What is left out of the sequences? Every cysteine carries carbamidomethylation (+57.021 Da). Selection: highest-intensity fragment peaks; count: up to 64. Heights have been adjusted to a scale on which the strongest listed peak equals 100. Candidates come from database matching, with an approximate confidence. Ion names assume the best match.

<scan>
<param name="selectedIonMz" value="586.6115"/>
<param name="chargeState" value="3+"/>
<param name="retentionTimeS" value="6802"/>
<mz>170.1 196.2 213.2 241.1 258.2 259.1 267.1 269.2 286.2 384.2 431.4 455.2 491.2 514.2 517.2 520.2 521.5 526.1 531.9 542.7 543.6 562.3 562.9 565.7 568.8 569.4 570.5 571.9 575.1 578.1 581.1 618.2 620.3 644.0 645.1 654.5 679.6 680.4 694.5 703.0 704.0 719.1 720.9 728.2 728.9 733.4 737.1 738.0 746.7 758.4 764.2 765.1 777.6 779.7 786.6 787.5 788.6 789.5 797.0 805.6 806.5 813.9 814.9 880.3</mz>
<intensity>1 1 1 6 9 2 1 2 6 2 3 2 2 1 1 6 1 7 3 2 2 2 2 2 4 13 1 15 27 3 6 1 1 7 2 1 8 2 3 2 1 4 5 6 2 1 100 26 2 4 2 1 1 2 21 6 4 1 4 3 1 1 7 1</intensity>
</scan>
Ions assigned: 737.1 = y_12(2+); 786.6 = y_13(2+); 258.2 = a_2; 679.6 = y_11(2+); 644.0 = y_10(2+); 286.2 = b_2; 797.0 = b_13(2+); 431.4 = y_7(2+); 562.3 = y_9(2+)
Best match: WVDAYFDKIEHSTF
Probability correct: 99%
Next best: nothing close
Mods: none | Formula: C84H112N18O24 | Calculated mass: 1756.8097 Da | Precursor mass error: +1.7 ppm | Bonds covered: 7 of 13 | Observed mass: 1756.813 Da | Order not fixed by the main ion series: F6-D7, K8-T13

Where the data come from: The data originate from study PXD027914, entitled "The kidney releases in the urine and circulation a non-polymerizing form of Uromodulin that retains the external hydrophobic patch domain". Sample source (organism): Homo sapiens. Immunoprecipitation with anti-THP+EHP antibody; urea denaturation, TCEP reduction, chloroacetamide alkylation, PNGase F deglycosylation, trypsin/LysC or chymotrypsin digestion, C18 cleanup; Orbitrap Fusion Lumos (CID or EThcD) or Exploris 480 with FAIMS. Sample details: method: Orbitrap Fusion Lumos, chymotrypsin digest, CID. The protein sample was treated with chymotrypsin for digestion. Fragmented using CID. Fragment tolerance: 0.5 m/z.